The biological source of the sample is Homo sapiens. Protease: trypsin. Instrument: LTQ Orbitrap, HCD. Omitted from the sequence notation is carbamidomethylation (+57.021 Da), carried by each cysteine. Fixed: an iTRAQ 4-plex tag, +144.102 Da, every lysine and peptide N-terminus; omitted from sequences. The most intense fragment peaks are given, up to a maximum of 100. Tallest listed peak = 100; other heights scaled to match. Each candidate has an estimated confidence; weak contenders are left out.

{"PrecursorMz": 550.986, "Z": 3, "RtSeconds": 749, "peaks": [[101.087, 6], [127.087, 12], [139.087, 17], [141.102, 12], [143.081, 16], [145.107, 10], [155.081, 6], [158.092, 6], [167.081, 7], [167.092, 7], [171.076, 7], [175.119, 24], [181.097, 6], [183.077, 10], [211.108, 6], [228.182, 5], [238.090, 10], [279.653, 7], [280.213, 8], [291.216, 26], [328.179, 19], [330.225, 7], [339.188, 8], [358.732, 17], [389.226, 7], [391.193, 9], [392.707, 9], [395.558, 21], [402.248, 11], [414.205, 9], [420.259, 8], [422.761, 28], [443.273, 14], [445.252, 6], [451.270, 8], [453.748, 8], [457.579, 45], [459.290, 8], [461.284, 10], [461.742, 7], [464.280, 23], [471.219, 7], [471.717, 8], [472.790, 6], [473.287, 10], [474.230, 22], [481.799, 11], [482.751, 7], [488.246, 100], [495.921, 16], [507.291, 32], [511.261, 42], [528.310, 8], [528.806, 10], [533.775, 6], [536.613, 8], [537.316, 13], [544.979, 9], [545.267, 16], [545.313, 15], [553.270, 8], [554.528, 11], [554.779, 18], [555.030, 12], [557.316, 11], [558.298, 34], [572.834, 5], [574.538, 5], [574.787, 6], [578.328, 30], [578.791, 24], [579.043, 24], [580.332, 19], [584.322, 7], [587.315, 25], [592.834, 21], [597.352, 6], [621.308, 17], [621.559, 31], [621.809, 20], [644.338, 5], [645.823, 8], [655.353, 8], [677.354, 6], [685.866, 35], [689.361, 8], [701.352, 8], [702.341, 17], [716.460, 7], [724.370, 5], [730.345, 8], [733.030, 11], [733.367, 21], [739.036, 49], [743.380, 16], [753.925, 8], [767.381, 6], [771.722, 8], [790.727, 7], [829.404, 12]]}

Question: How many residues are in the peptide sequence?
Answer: Length: 11 residues.

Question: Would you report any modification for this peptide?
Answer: No, nothing to report.

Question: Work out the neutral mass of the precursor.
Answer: With 1.00728 as the proton mass, (m/z − 1.00728) × 3 = 1649.936 Da.

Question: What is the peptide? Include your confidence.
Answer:
#1 GKIEQTQASEK, 0.99

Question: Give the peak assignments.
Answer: 507.291 -> y3, 578.328 -> y4, 422.761 -> b5++, 291.216 -> y1, 464.280 -> b6-H2O++, 358.732 -> b4++, 545.313 -> precursor-NH3+++, 537.316 -> b7++, 402.248 -> y2-H2O, 473.287 -> b6++, 528.806 -> b7-NH3++, 544.979 -> precursor-H2O+++, 689.361 -> y5-NH3, 420.259 -> y2, 528.310 -> b7-H2O++, 716.460 -> b4, 572.834 -> b8++

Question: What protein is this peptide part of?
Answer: Laminin subunit alpha-4 (LAMA4, Q16363), residues 1341 to 1351.

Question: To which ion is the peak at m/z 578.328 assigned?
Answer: The peak at m/z 578.328 is y4: the last 4 residues (ASEK), charge 1+.

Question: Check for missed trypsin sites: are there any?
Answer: The chain stayed uncut after K2, which makes 1.

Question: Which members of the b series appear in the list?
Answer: b4, b5, b6, b7 and b8.